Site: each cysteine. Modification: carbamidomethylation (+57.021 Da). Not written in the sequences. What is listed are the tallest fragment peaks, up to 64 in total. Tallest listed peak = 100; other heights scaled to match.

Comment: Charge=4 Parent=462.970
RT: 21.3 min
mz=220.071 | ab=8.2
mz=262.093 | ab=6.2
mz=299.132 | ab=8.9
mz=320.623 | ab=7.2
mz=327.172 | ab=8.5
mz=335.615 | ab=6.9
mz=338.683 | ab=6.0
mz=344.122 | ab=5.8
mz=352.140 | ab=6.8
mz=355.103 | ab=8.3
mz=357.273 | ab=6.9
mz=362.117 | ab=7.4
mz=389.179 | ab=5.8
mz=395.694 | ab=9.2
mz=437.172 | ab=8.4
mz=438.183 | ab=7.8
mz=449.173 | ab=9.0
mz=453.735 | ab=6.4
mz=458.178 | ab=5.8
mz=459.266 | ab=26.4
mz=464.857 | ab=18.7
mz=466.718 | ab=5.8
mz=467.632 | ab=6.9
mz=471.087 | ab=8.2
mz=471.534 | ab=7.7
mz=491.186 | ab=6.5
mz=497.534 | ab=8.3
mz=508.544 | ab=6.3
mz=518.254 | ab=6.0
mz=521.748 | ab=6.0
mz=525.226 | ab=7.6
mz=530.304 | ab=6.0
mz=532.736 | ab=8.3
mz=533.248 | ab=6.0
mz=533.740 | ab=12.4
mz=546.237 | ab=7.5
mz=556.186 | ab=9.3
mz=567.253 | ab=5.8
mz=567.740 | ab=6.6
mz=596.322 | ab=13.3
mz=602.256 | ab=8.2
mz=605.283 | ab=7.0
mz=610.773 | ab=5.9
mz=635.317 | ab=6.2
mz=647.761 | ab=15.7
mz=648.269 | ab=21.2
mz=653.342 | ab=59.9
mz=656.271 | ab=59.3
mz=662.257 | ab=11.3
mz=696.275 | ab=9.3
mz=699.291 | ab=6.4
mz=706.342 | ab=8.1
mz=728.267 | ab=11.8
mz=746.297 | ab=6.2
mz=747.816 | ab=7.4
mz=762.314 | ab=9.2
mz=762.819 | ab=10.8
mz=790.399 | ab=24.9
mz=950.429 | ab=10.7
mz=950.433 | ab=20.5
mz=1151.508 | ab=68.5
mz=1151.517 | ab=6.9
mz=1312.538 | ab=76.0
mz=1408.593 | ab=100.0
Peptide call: LVLDPCSNCHGHGQVR
Match probability: 0.99
Modified residues: only the fixed ones; Formula: C75H121N27O24S2; Matched intensity: 54%; Protein: Chaperone protein DnaJ (dnaJ, P22305); Protein positions: 196-211; Precursor neutral mass: 1847.851 Da; Residues whose order the peaks leave open: L1-V2, G13-R16
What each peak is: 327.172 is y6^2, 459.266 is y4, 508.544 is y13^3, 532.736 is y9^2, 546.237 is y14^3, 567.253 is y10-18^2, 567.740 is y10-17^2, 596.322 is y5, 647.761 is y11-17^2, 648.269 is y11-17^2 M+1, 653.342 is y6, 656.271 is y11^2, 696.275 is y12-17^2, 762.314 is y13^2, 762.819 is y13^2 M+1, 790.399 is y7, 950.433 is y8, 1151.508 is y10, 1408.593 is y12

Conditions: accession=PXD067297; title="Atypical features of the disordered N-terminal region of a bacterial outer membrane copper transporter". Organism(s): Caulobacter vibrioides NA1000. Sample conditions: strain: NA1000; medium: PYE. Cleaved with trypsin. Spectra were acquired on timsTOF Pro.